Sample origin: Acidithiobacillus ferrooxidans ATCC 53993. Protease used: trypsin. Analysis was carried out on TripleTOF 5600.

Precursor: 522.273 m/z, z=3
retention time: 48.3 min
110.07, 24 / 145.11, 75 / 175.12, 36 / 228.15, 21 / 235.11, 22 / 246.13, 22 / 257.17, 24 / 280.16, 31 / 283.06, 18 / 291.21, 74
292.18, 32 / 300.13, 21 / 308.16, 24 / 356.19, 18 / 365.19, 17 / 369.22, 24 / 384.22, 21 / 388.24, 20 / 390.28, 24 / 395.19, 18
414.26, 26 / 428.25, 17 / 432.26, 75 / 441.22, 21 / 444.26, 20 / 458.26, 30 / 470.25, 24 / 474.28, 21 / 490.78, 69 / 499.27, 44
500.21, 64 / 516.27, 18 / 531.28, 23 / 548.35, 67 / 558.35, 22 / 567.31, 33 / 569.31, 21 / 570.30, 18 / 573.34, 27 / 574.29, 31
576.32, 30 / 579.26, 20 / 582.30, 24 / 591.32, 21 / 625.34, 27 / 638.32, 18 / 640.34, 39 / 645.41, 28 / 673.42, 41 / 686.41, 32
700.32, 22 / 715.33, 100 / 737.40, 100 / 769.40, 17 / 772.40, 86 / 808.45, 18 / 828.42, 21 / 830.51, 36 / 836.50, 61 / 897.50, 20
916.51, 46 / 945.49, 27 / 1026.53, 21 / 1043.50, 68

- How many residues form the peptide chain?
  14 residues long.

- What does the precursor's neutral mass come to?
  That works out to 1563.797 Da: (m/z − 1.00728) × 3.

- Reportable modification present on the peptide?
  Yes: an iTRAQ 4-plex tag on the N-terminus.

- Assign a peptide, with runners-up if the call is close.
  1. [iTRAQ4plex]-APADTDIPAHASVR | confident

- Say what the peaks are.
  715.33 [b6], 737.40 [y7], 145.11 [tag ion], 432.26 [y4], 499.27 [b4], 640.34 [y6], 175.12 [y1], 582.30 [b5-H2O], 110.07 [imm H], 828.42 [b7], 569.31 [y5], 516.27 [precursor-H2O 3+]

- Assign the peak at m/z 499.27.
  What appears at m/z 499.27 is b4, namely the first 4 residues (APAD), charge 1+.

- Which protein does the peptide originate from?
  Response regulator (DN052_09230, A0A2W1K1N5), residues 245 to 258.